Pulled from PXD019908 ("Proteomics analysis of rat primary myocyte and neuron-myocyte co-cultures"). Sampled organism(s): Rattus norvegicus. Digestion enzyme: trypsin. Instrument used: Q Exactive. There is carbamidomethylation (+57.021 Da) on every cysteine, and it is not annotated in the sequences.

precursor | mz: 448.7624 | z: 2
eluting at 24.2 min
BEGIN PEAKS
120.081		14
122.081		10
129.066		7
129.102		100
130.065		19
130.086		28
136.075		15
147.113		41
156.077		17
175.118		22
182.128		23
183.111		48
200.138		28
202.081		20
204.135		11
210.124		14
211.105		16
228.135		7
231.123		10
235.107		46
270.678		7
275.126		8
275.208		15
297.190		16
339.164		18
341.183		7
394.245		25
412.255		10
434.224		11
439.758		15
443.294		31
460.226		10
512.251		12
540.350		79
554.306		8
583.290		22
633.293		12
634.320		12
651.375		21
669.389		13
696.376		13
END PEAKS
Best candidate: QVEPPAKK
How sure: 98%
Other contenders: none
Modifications: none; Formula: C40H69N11O12; Monoisotopic mass: 895.5127 Da; Precursor mass error: -2.8 ppm; Matched intensity: 55%; Bond coverage: 5 of 7; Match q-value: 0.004; Order not fixed by the main ion series: Q1-V2, P5-A6
Marked peaks:
BEGIN PEAKS
120.081		14 ?
122.081		10 ?
129.066		7 ?
129.102		100 y1-H2O
130.065		19 ?
130.086		28 y1-NH3
136.075		15 ?
147.113		41 y1
156.077		17 ?
175.118		22 ?
182.128		23 ?
183.111		48 ?
200.138		28 a2
202.081		20 ?
204.135		11 ?
210.124		14 b2-H2O
211.105		16 b2-NH3
228.135		7 b2
231.123		10 ?
235.107		46 ?
270.678		7 y5++
275.126		8 ?
275.208		15 y2
297.190		16 PAK internal
339.164		18 b3-H2O
341.183		7 ?
394.245		25 PPAK internal
412.255		10 ?
434.224		11 ?
439.758		15 p-H2O++
443.294		31 y4
460.226		10 ?
512.251		12 ?
540.350		79 y5
554.306		8 ?
583.290		22 ?
633.293		12 ?
634.320		12 ?
651.375		21 y6-H2O
669.389		13 y6
696.376		13 ?
END PEAKS